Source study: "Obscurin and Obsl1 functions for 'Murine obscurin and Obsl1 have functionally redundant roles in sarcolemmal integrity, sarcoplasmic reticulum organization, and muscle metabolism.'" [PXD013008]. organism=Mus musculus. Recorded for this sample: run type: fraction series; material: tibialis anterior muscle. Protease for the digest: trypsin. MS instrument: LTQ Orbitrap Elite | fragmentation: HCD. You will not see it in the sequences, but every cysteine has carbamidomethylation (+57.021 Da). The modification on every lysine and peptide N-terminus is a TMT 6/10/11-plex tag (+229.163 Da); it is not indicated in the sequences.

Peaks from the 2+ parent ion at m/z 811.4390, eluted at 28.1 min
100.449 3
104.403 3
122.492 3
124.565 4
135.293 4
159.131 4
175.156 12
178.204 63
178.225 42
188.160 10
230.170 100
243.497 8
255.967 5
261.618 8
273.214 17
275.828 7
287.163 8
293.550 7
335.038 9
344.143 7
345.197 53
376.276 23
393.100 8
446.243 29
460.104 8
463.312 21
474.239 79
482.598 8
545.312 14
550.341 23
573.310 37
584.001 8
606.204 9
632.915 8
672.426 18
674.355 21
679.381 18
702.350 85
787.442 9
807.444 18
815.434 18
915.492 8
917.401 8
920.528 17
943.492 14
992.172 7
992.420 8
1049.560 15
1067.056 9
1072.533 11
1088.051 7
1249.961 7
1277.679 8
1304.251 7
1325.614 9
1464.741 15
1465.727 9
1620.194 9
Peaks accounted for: y1 376.276, y2 463.312, y3 550.341, y4 679.381, y5 807.444, y6 920.528, y7 1049.560, y9 1277.679, b1 345.197, b2 474.239, b3 573.310, b4 702.350, b5 815.434, b6 943.492, b7 1072.533, a2 446.243, a3 545.312, a4 674.355, a5 787.442, a6 915.492, cleaved tag 230.170
Call: DEVEIQESSK
Probability correct: 0.99
Modified residues: only the fixed ones
Chemical formula: C63[13C]8H118N14[15N]2O26
Calculated monoisotopic mass: 1620.8612 Da
Error: +1.4 ppm
Share of listed intensity explained: 62%
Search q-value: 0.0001
From protein: Titin (Ttn, A2ASS6)
Position in protein: 8230-8239
Protein's organism: Mus musculus
Observed mass: 1620.863 Da
Residues whose order the peaks leave open: none